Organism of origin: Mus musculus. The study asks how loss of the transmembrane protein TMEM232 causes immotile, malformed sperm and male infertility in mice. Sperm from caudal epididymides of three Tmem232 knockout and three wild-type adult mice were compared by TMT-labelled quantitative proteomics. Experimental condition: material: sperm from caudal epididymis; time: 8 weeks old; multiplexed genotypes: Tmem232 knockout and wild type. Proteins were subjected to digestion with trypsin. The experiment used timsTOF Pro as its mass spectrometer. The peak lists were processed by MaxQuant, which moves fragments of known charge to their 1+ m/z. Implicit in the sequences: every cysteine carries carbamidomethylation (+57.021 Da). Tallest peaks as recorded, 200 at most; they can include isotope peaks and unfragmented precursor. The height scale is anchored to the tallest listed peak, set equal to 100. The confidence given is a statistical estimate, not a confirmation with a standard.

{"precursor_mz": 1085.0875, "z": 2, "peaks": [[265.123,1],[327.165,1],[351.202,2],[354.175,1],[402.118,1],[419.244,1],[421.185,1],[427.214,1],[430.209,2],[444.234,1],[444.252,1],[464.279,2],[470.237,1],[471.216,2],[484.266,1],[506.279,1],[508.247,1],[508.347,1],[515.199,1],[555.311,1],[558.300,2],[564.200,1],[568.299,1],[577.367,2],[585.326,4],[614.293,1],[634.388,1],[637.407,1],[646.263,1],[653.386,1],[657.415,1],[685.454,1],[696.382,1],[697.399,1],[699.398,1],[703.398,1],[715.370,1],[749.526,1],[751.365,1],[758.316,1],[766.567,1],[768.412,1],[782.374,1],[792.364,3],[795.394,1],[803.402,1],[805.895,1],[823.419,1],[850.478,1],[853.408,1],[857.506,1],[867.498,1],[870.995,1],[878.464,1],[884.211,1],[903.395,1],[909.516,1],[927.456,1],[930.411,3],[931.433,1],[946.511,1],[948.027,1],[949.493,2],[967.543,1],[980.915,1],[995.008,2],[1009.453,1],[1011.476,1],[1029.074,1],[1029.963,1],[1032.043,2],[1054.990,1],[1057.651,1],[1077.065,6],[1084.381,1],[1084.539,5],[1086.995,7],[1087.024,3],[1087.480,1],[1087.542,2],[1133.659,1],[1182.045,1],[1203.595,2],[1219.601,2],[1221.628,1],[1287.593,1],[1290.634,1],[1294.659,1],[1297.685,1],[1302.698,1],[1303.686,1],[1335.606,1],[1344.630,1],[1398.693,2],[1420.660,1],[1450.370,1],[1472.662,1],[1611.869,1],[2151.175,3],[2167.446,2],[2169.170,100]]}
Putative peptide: NPAFKPVLVVIQAGDDNLMK
Confidence: fairly confident
Mods: none
Formula: C98H161N25O28S
Error: -2.7 ppm
Bonds covered: 5 of 19
Peak annotations: 1203.60 -> y11+; 1611.87 -> y15+; 430.21 -> b4+; 558.30 -> b5+; 867.50 -> b8+; 946.51 -> b18++; 850.48 -> b8-NH3+; 2169.17 -> p+